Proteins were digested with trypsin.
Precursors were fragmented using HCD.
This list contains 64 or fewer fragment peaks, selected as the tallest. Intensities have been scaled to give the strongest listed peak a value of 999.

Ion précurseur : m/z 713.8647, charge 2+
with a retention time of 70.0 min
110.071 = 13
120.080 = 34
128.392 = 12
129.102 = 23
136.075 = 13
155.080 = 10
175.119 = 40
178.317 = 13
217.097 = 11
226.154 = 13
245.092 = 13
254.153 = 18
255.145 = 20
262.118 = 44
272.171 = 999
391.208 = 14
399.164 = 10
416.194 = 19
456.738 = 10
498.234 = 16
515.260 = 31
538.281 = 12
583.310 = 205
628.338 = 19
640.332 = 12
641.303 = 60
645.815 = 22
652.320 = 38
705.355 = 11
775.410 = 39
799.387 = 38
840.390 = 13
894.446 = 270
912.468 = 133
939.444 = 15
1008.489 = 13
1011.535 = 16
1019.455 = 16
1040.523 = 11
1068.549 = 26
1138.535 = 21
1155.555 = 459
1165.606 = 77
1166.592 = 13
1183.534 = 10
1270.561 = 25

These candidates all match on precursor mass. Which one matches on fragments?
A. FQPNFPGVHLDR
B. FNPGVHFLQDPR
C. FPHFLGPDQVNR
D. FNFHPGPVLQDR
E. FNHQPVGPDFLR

Result: B, FNPGVHFLQDPR. Count the b and y ions that match: 2 for A, 18 for B, 2 for C, 5 for D and 5 for E.

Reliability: 0.99
Assigned peaks: y1+ = 175.119 | y2+ = 272.171 | y5+ = 628.338 | y6+ = 775.410 | y8+ = 1011.535 | y9+ = 1068.549 | y10+ = 1165.606 | y10++ = 583.310 | y11++ = 640.332 | b2+ = 262.118 | b4+ = 416.194 | b5+ = 515.260 | b6+ = 652.320 | b7+ = 799.387 | b8+ = 912.468 | b8++ = 456.738 | b9+ = 1040.523 | b10+ = 1155.555 | y2-NH3+ = 255.145 | b2-NH3+ = 245.092 | b4-NH3+ = 399.164 | b5-NH3+ = 498.234 | b8-H2O+ = 894.446 | b10-NH3+ = 1138.535 | parent-NH3++ = 705.355 | PG internal = 155.080 | PGVH internal = 391.208 | immonium H = 110.071 | immonium F = 120.080